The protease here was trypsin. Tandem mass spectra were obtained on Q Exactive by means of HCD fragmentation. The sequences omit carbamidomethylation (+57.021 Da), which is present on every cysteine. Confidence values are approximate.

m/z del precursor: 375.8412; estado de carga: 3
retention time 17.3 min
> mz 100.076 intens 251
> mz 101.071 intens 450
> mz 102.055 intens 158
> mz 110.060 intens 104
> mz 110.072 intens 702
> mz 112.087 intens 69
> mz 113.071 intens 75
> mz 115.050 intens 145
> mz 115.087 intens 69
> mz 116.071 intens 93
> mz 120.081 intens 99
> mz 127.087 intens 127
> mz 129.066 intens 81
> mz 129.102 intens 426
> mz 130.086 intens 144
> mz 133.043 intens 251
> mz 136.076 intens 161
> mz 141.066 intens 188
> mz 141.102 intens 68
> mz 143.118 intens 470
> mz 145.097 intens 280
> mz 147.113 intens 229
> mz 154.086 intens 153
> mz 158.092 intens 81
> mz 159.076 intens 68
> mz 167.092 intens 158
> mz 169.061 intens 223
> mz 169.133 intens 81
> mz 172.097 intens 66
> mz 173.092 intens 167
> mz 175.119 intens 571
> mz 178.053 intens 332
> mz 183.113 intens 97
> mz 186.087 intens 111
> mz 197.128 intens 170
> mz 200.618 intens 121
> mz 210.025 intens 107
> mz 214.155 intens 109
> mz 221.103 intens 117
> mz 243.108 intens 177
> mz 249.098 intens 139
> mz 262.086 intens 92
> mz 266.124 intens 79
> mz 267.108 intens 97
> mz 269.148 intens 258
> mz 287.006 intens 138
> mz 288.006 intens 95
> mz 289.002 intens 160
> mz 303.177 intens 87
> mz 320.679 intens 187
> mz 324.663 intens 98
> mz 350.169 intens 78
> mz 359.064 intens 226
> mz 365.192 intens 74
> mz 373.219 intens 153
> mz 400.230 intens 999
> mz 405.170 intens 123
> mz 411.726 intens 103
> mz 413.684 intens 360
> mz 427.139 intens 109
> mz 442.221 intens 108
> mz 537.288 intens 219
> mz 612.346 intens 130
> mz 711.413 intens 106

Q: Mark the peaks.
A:
y(1) +R	175.119
y(2) +Q	303.177
y(3) +P	400.230
y(3)(2+)	200.618
y(4) +H	537.288
y(4)(2+)	269.148
y(6)(2+) +CE	413.684
y(1)-NH3	158.092
y(5)-H2O(2+)	324.663
y(6)-NH3(2+)	405.170
b(2)-H2O	169.061
a(1)	102.055
a(2)	159.076
internal CEH	427.139
immonium Q	101.071
immonium H	110.072
immonium R-NH3	112.087
immonium C(cam)	133.043

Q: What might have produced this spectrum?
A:
  EGLCEHPQR	firm